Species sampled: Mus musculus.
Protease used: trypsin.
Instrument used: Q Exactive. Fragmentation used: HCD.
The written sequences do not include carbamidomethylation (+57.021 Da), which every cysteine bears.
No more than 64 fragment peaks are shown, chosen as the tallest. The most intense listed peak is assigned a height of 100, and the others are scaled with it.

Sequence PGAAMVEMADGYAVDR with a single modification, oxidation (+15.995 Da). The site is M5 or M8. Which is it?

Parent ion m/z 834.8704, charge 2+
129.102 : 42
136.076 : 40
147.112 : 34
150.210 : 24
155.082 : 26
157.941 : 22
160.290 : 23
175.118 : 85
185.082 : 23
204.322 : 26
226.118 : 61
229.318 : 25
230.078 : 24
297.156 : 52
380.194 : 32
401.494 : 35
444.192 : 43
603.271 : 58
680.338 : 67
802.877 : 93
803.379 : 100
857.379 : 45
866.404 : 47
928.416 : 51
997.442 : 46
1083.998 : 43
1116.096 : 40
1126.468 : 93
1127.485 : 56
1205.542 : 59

The modified site is M5, giving PGAAM(+15.99)VEMADGYAVDR. The ions b5 at 444.192 and y9 at 997.442 fit M5 and not M8.

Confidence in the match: very high
Marked peaks: {"imm(Y)": 136.076, "b2": 155.082, "y1": 175.118, "b3": 226.118, "b4": 297.156, "b5-CH4SO": 380.194, "b5": 444.192, "y6": 680.338, "parent-CH4SO(2+)": 802.877, "parent-CH4SO(2+) 13C": 803.379, "y8": 866.404, "y9": 997.442}